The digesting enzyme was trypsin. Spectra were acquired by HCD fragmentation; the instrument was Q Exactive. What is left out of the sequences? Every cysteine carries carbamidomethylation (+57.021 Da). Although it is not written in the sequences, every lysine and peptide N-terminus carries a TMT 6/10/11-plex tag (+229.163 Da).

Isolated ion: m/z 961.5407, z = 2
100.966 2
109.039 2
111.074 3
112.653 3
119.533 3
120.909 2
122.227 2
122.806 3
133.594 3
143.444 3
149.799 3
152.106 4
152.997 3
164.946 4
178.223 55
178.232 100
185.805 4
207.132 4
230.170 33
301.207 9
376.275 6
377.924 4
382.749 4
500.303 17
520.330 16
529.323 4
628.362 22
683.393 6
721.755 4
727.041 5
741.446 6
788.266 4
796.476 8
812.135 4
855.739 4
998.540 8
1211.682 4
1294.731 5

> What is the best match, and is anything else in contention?
AAQQLQEQLYSGK, 99%

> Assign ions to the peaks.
{"y1": 376.275, "y3": 520.330, "y4": 683.393, "y5": 796.476, "y9": 1294.731, "b1": 301.207, "b3": 500.303, "b4": 628.362, "b5": 741.446, "b7": 998.540, "tag ion": 230.170}

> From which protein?
Ccdc186 (Ccdc186, A0ABZ3NNW6), residues 566 to 578; the same sequence is also encoded elsewhere (other genes: 1).

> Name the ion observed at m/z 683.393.
It is y4 at m/z 683.393: the last 4 residues (YSGK), charge 1+.

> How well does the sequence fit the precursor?
-0.3 ppm, based on a calculated m/z of 961.5410.

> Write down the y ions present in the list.
y1, y3, y4, y5 and y9.